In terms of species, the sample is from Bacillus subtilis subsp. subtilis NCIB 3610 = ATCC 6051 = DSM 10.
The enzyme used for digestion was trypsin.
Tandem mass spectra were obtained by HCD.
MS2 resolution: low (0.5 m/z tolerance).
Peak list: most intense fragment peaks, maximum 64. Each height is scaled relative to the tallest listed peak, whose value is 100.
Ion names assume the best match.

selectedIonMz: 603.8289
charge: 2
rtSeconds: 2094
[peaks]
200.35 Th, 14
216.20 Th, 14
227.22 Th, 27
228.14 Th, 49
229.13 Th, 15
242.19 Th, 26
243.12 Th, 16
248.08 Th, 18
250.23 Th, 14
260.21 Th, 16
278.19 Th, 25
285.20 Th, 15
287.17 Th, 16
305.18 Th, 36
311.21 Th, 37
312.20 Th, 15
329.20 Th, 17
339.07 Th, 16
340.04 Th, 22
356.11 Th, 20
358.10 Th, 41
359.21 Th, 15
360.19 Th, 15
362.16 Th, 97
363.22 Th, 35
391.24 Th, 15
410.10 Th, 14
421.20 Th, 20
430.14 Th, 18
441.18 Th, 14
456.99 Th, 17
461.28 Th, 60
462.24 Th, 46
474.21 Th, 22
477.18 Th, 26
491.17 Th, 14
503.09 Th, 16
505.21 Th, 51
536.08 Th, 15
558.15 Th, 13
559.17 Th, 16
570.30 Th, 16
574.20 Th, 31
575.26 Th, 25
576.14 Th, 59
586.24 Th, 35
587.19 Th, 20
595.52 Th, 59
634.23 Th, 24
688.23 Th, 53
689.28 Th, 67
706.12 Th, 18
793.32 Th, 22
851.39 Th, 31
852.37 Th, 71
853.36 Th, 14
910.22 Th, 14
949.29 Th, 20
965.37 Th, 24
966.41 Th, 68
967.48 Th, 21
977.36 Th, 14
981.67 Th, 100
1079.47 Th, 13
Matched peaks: 248.08 is y2 +TK; 305.18 is y3 +G; 362.16 is y4 +G; 461.28 is y5 +V; 574.20 is y6 +I; 688.23 is y7 +N; 851.39 is y8 +Y; 965.37 is y9 +N; 242.19 is b3 +AGL; 356.11 is b4 +N; 287.17 is y3-H2O; 339.07 is b4-NH3; 491.17 is a5; 363.22 is y4+i
Best hit: AGLNYNIVGGTK [0.99]
Molecular formula: C53H87N15O17
Monoisotopic mass: 1205.6404 Da
Share of listed intensity explained: 26%
Protein match: ATP-dependent DNA helicase PcrA (pcrA, O34580)
Protein positions: 374-385
Neutral mass: 1205.643 Da
Residues the ladder does not order: A1-L3, T11-K12